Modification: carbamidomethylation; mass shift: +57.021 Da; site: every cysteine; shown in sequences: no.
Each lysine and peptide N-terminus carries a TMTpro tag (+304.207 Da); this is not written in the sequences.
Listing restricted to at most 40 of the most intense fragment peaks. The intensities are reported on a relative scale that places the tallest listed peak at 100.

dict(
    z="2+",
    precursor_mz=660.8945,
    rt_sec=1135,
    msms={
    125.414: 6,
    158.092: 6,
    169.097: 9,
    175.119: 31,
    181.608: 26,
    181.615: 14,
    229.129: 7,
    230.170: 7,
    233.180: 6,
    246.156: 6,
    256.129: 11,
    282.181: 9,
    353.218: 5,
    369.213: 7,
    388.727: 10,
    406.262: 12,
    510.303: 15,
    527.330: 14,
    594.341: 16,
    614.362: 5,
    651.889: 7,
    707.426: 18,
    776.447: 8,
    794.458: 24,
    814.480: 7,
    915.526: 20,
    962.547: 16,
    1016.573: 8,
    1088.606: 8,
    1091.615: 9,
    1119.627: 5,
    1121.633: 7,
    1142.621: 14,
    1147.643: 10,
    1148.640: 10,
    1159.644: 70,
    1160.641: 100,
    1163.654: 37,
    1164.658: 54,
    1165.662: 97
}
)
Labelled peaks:
- y1, 175.119
- y2, 246.156
- y5, 527.330
- y6, 614.362
- y8, 814.480
- y9, 915.526
- b1, 406.262
- b3, 594.341
- b4, 707.426
- b5, 794.458
- b7, 962.547
- y1-17, 158.092
- y2-17, 229.129
- y5-17, 510.303
- b5-18, 776.447
- prec-18(2+), 651.889
- internal-SPA, 256.129
- internal-PAL, 282.181
- internal-PALA, 353.218
- internal-ISPA, 369.213
Proposed peptide: TTSISPALAR
Confidence: 99%
Runners-up: none close
PTMs: only the fixed ones | Molecular formula: C51[13C]7H102N14[15N]2O18 | Mass error: +0.8 ppm | Explained intensity: 32% | Cleavages seen: 8 of 9 | Order not shown by the fragments: P6-A7

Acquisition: This one is from Homo sapiens. Sample details: material: Merkel cell carcinoma cells. The protease used was trypsin. MS instrument: Orbitrap Eclipse | fragmentation: HCD.